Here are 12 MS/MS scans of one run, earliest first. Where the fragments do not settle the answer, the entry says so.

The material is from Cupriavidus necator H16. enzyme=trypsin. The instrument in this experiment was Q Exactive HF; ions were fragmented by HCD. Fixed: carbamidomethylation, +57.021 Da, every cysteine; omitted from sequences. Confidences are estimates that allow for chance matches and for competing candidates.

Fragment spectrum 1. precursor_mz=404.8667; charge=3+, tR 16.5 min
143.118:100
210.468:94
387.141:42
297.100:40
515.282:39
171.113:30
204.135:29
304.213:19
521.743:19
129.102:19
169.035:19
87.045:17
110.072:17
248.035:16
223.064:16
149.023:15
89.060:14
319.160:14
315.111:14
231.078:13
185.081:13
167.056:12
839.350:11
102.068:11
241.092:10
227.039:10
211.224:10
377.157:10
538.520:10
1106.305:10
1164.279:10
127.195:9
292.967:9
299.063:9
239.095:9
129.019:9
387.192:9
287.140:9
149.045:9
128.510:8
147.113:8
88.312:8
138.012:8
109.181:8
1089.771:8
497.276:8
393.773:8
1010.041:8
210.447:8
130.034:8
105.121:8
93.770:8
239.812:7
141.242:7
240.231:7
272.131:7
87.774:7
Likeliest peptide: AVSSDTHPVN[+0.9840]GK (confidence 0.80)
Identified fragments: {"143.118": "a2+", "515.282": "y5+", "171.113": "b2+", "204.135": "y2+", "521.743": "y10++", "129.102": "y1-H2O+", "110.072": "immonium H", "319.160": "y3+", "147.113": "y1+"}

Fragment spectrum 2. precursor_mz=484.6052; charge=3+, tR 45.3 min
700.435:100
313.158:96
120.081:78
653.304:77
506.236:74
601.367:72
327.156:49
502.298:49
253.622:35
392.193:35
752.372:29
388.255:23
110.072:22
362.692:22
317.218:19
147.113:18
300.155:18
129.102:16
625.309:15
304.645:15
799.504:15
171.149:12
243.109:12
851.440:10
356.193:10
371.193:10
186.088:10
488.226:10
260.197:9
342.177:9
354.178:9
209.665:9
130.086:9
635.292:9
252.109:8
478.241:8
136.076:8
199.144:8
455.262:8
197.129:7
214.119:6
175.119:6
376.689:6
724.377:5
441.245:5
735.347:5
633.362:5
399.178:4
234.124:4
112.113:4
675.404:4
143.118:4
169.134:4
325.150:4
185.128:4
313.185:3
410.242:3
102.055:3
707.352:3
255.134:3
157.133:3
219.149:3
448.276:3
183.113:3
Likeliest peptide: [+26.0157]-IDHNFVVVNAGLK (confidence 0.90)
Monoisotopic mass: 1450.7932 Da
Intensity explained: 77%
From protein: 30S ribosomal protein S1 (rpsA, Q0KDH6)
Residues: 36-48
Identified fragments: {"700.435": "y7+", "120.081": "immonium F", "653.304": "b5+", "506.236": "b4+", "601.367": "y6+", "327.156": "b5++", "502.298": "y5+", "253.622": "b4++", "392.193": "b3+", "752.372": "b6+", "388.255": "y4+", "110.072": "immonium H", "317.218": "y3+", "147.113": "y1+", "129.102": "y1-H2O+", "625.309": "a5+", "799.504": "y8+", "171.149": "VV-CO internal", "243.109": "NAG internal", "851.440": "b7+", "356.193": "NAGL internal", "186.088": "NA internal", "488.226": "b4-H2O+", "260.197": "y2+", "342.177": "VNAG internal", "130.086": "y1-NH3+", "635.292": "b5-H2O+", "252.109": "HN internal", "478.241": "a4+", "199.144": "VV internal", "214.119": "VN internal", "376.689": "b6++", "724.377": "a6+", "735.347": "b6-NH3+", "399.178": "HNF internal", "112.113": "a1+", "313.185": "VVN internal", "255.134": "b2+"}

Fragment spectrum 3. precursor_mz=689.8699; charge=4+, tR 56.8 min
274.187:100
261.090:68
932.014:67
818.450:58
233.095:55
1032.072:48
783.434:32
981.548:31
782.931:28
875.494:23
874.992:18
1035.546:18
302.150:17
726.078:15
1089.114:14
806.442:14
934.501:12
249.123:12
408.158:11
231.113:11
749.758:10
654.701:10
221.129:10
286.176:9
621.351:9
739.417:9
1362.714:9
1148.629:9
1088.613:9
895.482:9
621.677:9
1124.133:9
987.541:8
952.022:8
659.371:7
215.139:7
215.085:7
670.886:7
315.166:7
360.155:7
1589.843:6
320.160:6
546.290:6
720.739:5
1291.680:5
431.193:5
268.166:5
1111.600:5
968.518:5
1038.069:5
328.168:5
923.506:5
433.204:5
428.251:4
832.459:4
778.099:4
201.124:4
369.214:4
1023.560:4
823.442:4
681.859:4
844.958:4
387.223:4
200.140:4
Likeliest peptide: MEFTALTVNIASHVATVTLNRPDVR with an M+1 precursor (confidence 0.99)
Molecular formula: C120H199N35O37S
Monoisotopic mass: 2754.4487 Da
Intensity explained: 80%
From protein: Enoyl-CoA hydratase/carnithine racemase (H16_A0179, Q0KF90)
Residues: 1-25
Identified fragments: {"274.187": "y2+", "261.090": "b2+", "932.014": "y17++", "818.450": "y15++", "233.095": "a2+", "1032.072": "y19++", "783.434": "y22+++", "981.548": "y18++", "782.931": "y14++", "875.494": "y16++ 13C", "874.992": "y16++", "302.150": "FTA-H2O internal", "726.078": "y20+++", "1089.114": "y20++ 13C", "249.123": "FT internal", "408.158": "b3+", "231.113": "FT-H2O internal", "749.758": "y21+++", "654.701": "y18+++", "221.129": "FT-CO internal", "286.176": "TAL internal", "621.351": "y11++", "739.417": "y13++", "1088.613": "y20++", "621.677": "y17+++", "1124.133": "y21++", "215.139": "LT internal", "670.886": "y12++", "315.166": "TVN internal", "320.160": "FTA internal", "268.166": "TAL-H2O internal", "923.506": "y17-NH3++", "428.251": "LTVN internal", "832.459": "y23+++", "201.124": "TV internal", "1023.560": "y19-NH3++", "387.223": "TALT internal"}

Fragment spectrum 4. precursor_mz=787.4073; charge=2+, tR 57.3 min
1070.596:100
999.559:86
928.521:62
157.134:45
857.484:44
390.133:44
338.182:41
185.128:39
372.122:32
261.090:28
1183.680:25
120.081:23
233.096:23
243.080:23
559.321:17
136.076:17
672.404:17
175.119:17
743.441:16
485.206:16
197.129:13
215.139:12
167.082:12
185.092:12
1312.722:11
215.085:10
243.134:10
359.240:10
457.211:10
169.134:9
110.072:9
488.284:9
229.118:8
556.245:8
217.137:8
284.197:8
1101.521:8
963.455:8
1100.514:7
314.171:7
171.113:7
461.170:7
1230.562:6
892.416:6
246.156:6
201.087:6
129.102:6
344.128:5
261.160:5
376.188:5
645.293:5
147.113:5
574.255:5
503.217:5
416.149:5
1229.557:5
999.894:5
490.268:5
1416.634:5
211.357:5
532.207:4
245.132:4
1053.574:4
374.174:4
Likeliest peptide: EMEIAAANALAELAR with an M+1 precursor (confidence 0.99)
Molecular formula: C66H113N19O23S
Monoisotopic mass: 1571.7977 Da
Intensity explained: 72%
From protein: Malic enzyme (NAD-binding) (maeA, Q0K6Z3)
Residues: 357-371
Identified fragments: {"1070.596": "y11+", "999.559": "y10+", "928.521": "y9+", "157.134": "IA-CO internal", "857.484": "y8+", "390.133": "b3+", "185.128": "IA internal", "372.122": "b3-H2O+", "261.090": "b2+", "1183.680": "y12+", "233.096": "a2+", "243.080": "b2-H2O+", "559.321": "y5+", "672.404": "y6+", "175.119": "y1+", "743.441": "y7+", "485.206": "b4-H2O+", "215.139": "EI-CO internal", "1312.722": "y13+", "243.134": "EI internal", "359.240": "y3+", "488.284": "y4+", "556.245": "b5-H2O+", "314.171": "EIA internal", "246.156": "y2+", "201.087": "AE internal", "645.293": "b6+", "574.255": "b5+", "503.217": "b4+", "1053.574": "y11-NH3+", "374.174": "MEI internal"}

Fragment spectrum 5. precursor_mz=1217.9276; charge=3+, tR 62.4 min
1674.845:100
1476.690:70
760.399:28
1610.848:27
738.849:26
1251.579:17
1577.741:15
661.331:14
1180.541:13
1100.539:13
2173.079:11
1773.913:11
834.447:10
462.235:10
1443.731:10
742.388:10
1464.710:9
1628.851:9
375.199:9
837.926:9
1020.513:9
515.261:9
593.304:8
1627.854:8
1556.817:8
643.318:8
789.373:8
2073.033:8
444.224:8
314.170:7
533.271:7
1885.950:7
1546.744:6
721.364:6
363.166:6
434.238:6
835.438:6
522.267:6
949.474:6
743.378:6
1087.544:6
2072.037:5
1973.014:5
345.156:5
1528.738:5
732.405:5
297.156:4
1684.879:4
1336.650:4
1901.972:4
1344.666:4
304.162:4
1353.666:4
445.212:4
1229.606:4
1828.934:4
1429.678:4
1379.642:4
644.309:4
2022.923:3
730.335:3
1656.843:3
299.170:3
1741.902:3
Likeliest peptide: LAEMLDAAERPFVLAGGSGWTPQACADLQAFAER with an M+3 precursor (confidence 0.99)
Molecular formula: C160H246N44O50S2
Monoisotopic mass: 3647.7501 Da
Intensity explained: 52%
From protein: Acetolactate synthase large subunit (H16_A2231, Q0K9J3)
Residues: 208-241
Identified fragments: {"1476.690": "y13+", "738.849": "y13++", "1251.579": "y11+", "1577.741": "y14+", "1180.541": "y10+", "1100.539": "b10+", "2173.079": "b21+", "834.447": "y7+", "1443.731": "b13+", "1464.710": "b28++", "1628.851": "b15+ 13C", "375.199": "y3+", "1020.513": "y9+", "593.304": "y5+", "1627.854": "b15+", "1556.817": "b14+", "789.373": "y14++", "2073.033": "b20+ 13C", "314.170": "b3+", "1885.950": "b19+", "721.364": "y6+", "522.267": "y4+", "949.474": "y8+", "2072.037": "b20+", "345.156": "GWT internal", "1528.738": "b29++", "297.156": "y5++", "1684.879": "b16+", "1344.666": "b12+", "304.162": "y2+", "445.212": "b4+", "1828.934": "b18+", "1379.642": "y12+", "730.335": "y13-NH3++", "299.170": "LAGG internal", "1741.902": "b17+"}

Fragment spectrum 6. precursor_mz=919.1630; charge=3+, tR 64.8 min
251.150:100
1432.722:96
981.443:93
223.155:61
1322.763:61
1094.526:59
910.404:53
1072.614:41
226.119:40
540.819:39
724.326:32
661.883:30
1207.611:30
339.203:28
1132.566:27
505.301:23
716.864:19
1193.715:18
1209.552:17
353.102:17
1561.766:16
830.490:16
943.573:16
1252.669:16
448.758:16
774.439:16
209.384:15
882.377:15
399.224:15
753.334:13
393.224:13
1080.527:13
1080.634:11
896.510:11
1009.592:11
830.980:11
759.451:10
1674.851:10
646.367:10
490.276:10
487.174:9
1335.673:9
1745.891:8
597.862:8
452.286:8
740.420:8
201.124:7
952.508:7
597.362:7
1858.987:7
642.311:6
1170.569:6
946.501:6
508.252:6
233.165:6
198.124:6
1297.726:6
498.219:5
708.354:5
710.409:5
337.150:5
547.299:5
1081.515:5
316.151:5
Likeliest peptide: HLPAALHGVLALEPQIIAWSEDFAR with an M+1 precursor (confidence 0.99)
Molecular formula: C128H196N34O34
Monoisotopic mass: 2753.4653 Da
Intensity explained: 78%
From protein: Glutamine--fructose-6-phosphate aminotransferase [isomerizing] (glmS, Q0KF06)
Residues: 443-467
Identified fragments: {"251.150": "b2+", "1432.722": "y12+", "981.443": "y8+", "223.155": "a2+", "1322.763": "b13+", "1094.526": "y9+", "910.404": "y7+", "226.119": "PQ internal", "540.819": "b11++", "724.326": "y6+", "661.883": "b13++", "1207.611": "y10+", "339.203": "PQI internal", "505.301": "b10++", "716.864": "y12++", "1193.715": "b12+", "1561.766": "y13+", "1252.669": "y23++", "448.758": "b9++", "774.439": "b15++", "399.224": "b8++", "393.224": "y3+", "1080.634": "b11+", "896.510": "b9+", "1009.592": "b10+", "830.980": "b16++", "1674.851": "y14+", "490.276": "b5+", "1335.673": "y11+", "1745.891": "y15+", "597.862": "b12++ 13C", "452.286": "PQII internal", "740.420": "b7+", "597.362": "b12++", "508.252": "y4+", "198.124": "PQ-CO internal", "708.354": "y12-NH3++", "710.409": "b14++", "547.299": "PAALHG internal"}

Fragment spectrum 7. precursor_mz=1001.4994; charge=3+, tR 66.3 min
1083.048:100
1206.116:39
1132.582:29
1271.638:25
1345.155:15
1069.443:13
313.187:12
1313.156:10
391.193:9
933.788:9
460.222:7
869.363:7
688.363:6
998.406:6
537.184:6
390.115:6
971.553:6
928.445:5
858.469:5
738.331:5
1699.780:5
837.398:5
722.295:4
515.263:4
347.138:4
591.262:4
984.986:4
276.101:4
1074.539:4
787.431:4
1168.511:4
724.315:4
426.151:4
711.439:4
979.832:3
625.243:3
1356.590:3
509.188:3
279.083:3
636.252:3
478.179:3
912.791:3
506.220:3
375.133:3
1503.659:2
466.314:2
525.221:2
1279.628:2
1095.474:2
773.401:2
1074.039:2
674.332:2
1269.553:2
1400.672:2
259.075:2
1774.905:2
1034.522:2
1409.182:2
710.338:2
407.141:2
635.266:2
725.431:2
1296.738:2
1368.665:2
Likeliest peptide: IAQM[+15.9949]MFVPVLRPVFSTVAEFSEDSER with an M+1 precursor (confidence 0.98)
Molecular formula: C134H209N33O41S2
Monoisotopic mass: 3000.4725 Da
Intensity explained: 82%
From protein: dUTP diphosphatase (dut, Q0K797)
Residues: 124-149
Identified fragments: {"1083.048": "y19++", "1206.116": "y21++", "1132.582": "y20++", "1271.638": "y22++", "1345.155": "y23++", "1069.443": "y9+", "313.187": "b3+", "1313.156": "y23-CH4SO++", "391.193": "y3+", "460.222": "b4+", "869.363": "y7+", "998.406": "y8+", "928.445": "y16++", "738.331": "b6+", "1699.780": "y15+", "837.398": "b7+", "722.295": "y6+", "347.138": "AQM[+15.9949] internal", "591.262": "b5+", "984.986": "y17++", "276.101": "QM[+15.9949] internal", "1074.539": "y19-NH3++", "1168.511": "y10+", "426.151": "M[+15.9949]MF internal", "979.832": "parent-CH4SO+++", "1356.590": "y12+", "279.083": "M[+15.9949]M internal", "478.179": "AQM[+15.9949]M internal", "506.220": "y4+", "1503.659": "y13+", "466.314": "PVLR internal", "525.221": "M[+15.9949]MFV internal", "773.401": "b7-CH4SO+", "1074.039": "y19-H2O++", "674.332": "b6-CH4SO+", "1269.553": "y11+", "1400.672": "y24-NH3++", "1034.522": "y18++", "1409.182": "y24++", "710.338": "a6+", "407.141": "QM[+15.9949]M internal", "635.266": "y5+"}

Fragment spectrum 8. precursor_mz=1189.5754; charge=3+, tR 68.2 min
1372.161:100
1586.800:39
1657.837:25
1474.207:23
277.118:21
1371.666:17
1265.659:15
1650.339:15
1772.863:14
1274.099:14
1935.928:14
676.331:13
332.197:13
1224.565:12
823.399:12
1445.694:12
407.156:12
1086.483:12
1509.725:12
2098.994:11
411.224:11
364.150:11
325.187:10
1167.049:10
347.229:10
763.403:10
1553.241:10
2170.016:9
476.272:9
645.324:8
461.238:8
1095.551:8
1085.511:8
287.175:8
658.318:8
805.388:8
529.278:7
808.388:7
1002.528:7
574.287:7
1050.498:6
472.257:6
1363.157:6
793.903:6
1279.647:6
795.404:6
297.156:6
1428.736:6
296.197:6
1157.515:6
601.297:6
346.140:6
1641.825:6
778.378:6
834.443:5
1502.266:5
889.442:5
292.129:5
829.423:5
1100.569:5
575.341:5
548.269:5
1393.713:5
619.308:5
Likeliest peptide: ALFESAGFPVVN[+0.9840]YAYYDAPSHGLNFAGMVESLK with an M+1 precursor (confidence 0.90)
Molecular formula: C166H237N37O49S
Monoisotopic mass: 3564.6912 Da
Intensity explained: 77%
From protein: Aminotransferase (tyrB1, Q0KCH9)
Residues: 137-169
Identified fragments: {"1372.161": "y25++", "1586.800": "y15+", "1657.837": "y16+", "1474.207": "y27++", "277.118": "FE internal", "1265.659": "y12+", "1772.863": "y17+", "1274.099": "y23++", "1935.928": "y18+", "676.331": "b7+", "332.197": "b3+", "1224.565": "y22++", "823.399": "b8+", "1445.694": "y26++", "1509.725": "y28++", "2098.994": "y19+", "411.224": "PVVN[+0.9840] internal", "364.150": "FES internal", "1167.049": "y21++", "347.229": "y3+", "763.403": "y7+", "1553.241": "y29++", "2170.016": "y20+", "476.272": "y4+", "645.324": "PVVN[+0.9840]YA internal", "461.238": "b4+", "1095.551": "y10+", "1085.511": "y20++", "658.318": "b7-H2O+", "805.388": "b8-H2O+", "574.287": "PVVN[+0.9840]Y internal", "1363.157": "y25-H2O++", "793.903": "y15++", "795.404": "a8+", "296.197": "PVV internal", "601.297": "b6-H2O+", "346.140": "FES-H2O internal", "834.443": "y8+", "829.423": "y16++", "1100.569": "b11-H2O+", "575.341": "y5+", "548.269": "b5+", "619.308": "b6+"}

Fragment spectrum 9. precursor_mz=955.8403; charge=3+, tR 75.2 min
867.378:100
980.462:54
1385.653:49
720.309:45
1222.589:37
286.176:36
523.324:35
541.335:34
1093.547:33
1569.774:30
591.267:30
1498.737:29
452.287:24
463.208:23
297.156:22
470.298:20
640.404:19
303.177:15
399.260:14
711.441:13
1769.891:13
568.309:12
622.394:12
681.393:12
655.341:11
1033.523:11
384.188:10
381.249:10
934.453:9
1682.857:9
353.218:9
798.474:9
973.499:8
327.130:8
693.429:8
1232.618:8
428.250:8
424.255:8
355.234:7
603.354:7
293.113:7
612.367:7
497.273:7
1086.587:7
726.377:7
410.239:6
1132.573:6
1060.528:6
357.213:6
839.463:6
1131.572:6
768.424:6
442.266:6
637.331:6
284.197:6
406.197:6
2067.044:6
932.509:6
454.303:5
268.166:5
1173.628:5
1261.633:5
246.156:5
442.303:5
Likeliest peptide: SVVLAAVASPAQSLALYELLFEQCGAR with an M+2 precursor (confidence 0.99)
Molecular formula: C128H207N33O39S
Monoisotopic mass: 2862.4950 Da
Intensity explained: 81%
From protein: FAD-binding oxidoreductase (glcD3, Q0KBU8)
Residues: 223-249
Identified fragments: {"867.378": "y7+", "980.462": "y8+", "1385.653": "y11+", "720.309": "y6+", "1222.589": "y10+", "286.176": "b3+", "523.324": "b6-H2O+", "541.335": "b6+", "1093.547": "y9+", "1569.774": "y13+", "591.267": "y5+", "1498.737": "y12+", "452.287": "b5-H2O+", "463.208": "y4+", "297.156": "PAQ internal", "470.298": "b5+", "640.404": "b7+", "303.177": "y3+", "399.260": "b4+", "711.441": "b8+", "1769.891": "y15+", "568.309": "PAQSLA internal", "622.394": "b7-H2O+", "1033.523": "y18++", "384.188": "SPAQ internal", "381.249": "b4-H2O+", "1682.857": "y14+", "798.474": "b9+", "693.429": "b8-H2O+", "355.234": "VLAA internal", "293.113": "YE internal", "497.273": "PAQSL internal", "284.197": "VLA internal", "406.197": "LYE internal", "268.166": "b3-H2O+", "246.156": "y2+", "442.303": "a5+"}

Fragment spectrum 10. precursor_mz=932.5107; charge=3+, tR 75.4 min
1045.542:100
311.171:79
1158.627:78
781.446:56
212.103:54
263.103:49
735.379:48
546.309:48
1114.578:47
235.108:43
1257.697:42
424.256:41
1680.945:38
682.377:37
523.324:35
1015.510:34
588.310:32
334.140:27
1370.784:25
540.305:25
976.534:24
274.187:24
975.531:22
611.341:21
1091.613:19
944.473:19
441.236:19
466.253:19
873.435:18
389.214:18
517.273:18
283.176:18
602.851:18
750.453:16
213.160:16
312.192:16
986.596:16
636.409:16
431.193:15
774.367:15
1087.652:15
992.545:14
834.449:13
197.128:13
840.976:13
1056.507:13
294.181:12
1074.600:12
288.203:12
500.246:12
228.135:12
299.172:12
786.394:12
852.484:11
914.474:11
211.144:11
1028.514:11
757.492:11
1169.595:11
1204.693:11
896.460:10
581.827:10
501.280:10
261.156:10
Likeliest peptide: DFAPITEVAAVPNVLVLNPVFAQQNK with an M+1 precursor (confidence 0.99)
Molecular formula: C129H204N32O37
Monoisotopic mass: 2793.5065 Da
Intensity explained: 71%
From protein: Probable extra-cytoplasmic solute receptor (H16_A3285, Q0K6L2)
Residues: 119-144
Identified fragments: {"1045.542": "y9+", "311.171": "VPN internal", "1158.627": "y10+", "212.103": "PN internal", "263.103": "b2+", "735.379": "y6+", "1114.578": "b11+", "235.108": "a2+", "1257.697": "y11+", "424.256": "PNVL internal", "1680.945": "y15+", "523.324": "PNVLV internal", "1015.510": "b10+", "588.310": "y5+", "334.140": "b3+", "1370.784": "y12+", "540.305": "PITEV internal", "611.341": "PITEVA internal", "944.473": "b9+", "441.236": "PITE internal", "466.253": "y8++", "873.435": "b8+", "389.214": "y3+", "517.273": "y4+", "213.160": "VL internal", "312.192": "PIT internal", "636.409": "PNVLVL internal", "431.193": "b4+", "774.367": "b7+", "834.449": "y7+", "197.128": "VP internal", "840.976": "y15++", "294.181": "PIT-H2O internal", "500.246": "y4-NH3+", "228.135": "LN internal", "914.474": "y8-NH3+", "211.144": "PI internal", "1028.514": "y9-NH3+", "261.156": "y2+"}

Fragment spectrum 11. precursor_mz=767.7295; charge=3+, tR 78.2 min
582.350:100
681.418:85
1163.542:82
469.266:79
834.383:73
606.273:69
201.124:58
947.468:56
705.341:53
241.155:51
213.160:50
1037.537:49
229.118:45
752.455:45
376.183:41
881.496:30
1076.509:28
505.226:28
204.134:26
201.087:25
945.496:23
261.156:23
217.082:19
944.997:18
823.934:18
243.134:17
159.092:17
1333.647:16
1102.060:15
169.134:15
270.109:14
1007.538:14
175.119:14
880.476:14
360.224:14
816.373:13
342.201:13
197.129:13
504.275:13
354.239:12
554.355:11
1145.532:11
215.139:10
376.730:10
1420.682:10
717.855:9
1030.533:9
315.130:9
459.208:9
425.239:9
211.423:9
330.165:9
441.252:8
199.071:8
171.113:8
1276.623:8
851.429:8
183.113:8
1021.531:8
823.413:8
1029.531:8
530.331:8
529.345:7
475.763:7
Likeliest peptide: [+26.0157]-TLIDLVAESGISELEVTEGDGK (confidence 0.85)
Monoisotopic mass: 2300.1635 Da
Intensity explained: 76%
From protein: Biotin carboxyl carrier protein of acetyl-CoA carboxylase (accB, Q0K6X5)
Residues: 8-29
Identified fragments: {"582.350": "b5+", "681.418": "b6+", "1163.542": "y11+", "469.266": "b4+", "834.383": "y8+", "606.273": "y6+", "201.124": "IS internal", "947.468": "y9+", "705.341": "y7+", "241.155": "b2+", "213.160": "a2+", "229.118": "ID internal", "752.455": "b7+", "376.183": "y4+", "881.496": "b8+", "1076.509": "y10+", "505.226": "y5+", "204.134": "y2+", "201.087": "AE internal", "217.082": "ES internal", "243.134": "EL internal", "1333.647": "y13+", "1007.538": "b10-H2O+", "816.373": "y8-H2O+", "342.201": "LID internal", "354.239": "b3+", "554.355": "a5+", "1145.532": "y11-H2O+", "215.139": "EL-CO internal", "1420.682": "y14+", "459.208": "SELE internal", "330.165": "ISE internal", "199.071": "ES-H2O internal", "171.113": "VA internal", "1276.623": "y12+", "183.113": "IS-H2O internal"}

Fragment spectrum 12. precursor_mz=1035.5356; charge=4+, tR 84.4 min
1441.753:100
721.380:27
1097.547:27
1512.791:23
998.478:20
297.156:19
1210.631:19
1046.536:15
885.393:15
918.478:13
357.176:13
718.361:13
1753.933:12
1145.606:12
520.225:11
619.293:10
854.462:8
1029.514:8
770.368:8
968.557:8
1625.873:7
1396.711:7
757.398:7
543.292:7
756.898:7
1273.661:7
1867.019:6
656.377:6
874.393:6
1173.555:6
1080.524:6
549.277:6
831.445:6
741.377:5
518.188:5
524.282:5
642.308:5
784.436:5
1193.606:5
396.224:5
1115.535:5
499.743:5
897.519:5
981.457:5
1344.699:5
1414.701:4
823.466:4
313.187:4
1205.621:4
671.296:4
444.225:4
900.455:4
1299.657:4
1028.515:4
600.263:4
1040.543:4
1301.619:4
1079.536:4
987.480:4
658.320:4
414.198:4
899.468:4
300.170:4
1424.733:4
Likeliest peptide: NEIGGEAVDIVLWSEDPAQFVIGALAPAQVQSIVVDEEK with an M+3 precursor (confidence 0.99)
Molecular formula: C185H291N45O62
Monoisotopic mass: 4135.1001 Da
Intensity explained: 82%
From protein: Transcription termination/antitermination protein NusA (nusA, Q0K9B8)
Residues: 266-304
Identified fragments: {"1441.753": "y13+", "721.380": "y13++", "1097.547": "b11+", "1512.791": "y14+", "998.478": "b10+", "297.156": "PAQ internal", "1210.631": "b12+", "1046.536": "y9+", "885.393": "b9+", "918.478": "y8+", "357.176": "b3+", "718.361": "y6+", "1753.933": "y17+", "1145.606": "y10+", "520.225": "y4+", "619.293": "y5+", "1029.514": "y9-NH3+", "770.368": "b8+", "1625.873": "y15+", "1396.711": "b13+", "757.398": "y14++ 13C", "543.292": "PAQFV internal", "756.898": "y14++", "1273.661": "y11+", "1867.019": "y18+", "656.377": "PAQFVI internal", "1080.524": "b11-NH3+", "831.445": "y7+", "518.188": "WSED internal", "524.282": "PAQVQ internal", "1193.606": "b12-NH3+", "396.224": "PAQV internal", "981.457": "b10-NH3+", "1344.699": "y12+", "313.187": "GALA internal", "671.296": "b7+", "444.225": "PAQF internal", "600.263": "b6+", "1079.536": "b11-H2O+", "414.198": "b4+", "300.170": "LW internal", "1424.733": "y13-NH3+"}